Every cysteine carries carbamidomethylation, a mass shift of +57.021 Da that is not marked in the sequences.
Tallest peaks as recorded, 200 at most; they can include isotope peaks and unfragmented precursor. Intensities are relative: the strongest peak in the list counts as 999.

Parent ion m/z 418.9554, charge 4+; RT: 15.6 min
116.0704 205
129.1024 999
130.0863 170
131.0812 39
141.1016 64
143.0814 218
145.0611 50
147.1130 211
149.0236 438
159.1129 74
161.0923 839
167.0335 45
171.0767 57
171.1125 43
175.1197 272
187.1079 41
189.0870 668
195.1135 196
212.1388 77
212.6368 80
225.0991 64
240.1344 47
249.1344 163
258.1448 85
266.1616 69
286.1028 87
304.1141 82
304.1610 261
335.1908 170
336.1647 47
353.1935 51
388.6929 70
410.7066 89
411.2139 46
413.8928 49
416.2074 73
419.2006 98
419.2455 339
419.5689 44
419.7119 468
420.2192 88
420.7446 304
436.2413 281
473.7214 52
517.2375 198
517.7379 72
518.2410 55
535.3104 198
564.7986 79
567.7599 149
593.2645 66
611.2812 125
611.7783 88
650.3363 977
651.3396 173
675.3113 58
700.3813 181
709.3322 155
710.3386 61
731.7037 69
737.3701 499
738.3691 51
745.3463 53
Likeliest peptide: KHSVSTSDRNQEER (99%)
Modifications: none | Molecular formula: C65H109N25O27 | Theoretical neutral mass: 1671.7925 Da | Error: +0.0 ppm | Backbone bonds with an ion: 10 of 13 | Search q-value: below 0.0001 | Protein match: ATP-dependent DNA helicase DDX31 (DDX31, Q9H8H2) | Residues: 183-196 | Taxon: Homo sapiens | Measured neutral mass: 1671.792 Da | Residues the ladder does not order: K1-H2, N10-E12
Peak assignments:
- 175.1197: y1+
- 249.1344: b2-NH3+
- 266.1616: b2+
- 304.1610: y2+
- 336.1647: b3-NH3+
- 353.1935: b3+
- 416.2074: y6++
- 473.7214: y7++
- 517.2375: y8++
- 517.7379: y8++ 13C
- 518.2410: y8++ 13C2
- 567.7599: y9++
- 611.2812: y10++
- 611.7783: y10++ 13C
- 675.3113: y5+

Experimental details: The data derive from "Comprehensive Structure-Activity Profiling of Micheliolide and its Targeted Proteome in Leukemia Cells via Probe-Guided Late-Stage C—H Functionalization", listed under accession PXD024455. Sample source (organism): Homo sapiens. Conditions of this sample: strain: M9-ENL1; material: cell lysate; extract: neutravidin pull-down with biotinylated micheliolide probe. For digestion, trypsin was used. Fragment spectra were generated by HCD and measured on Q Exactive Plus.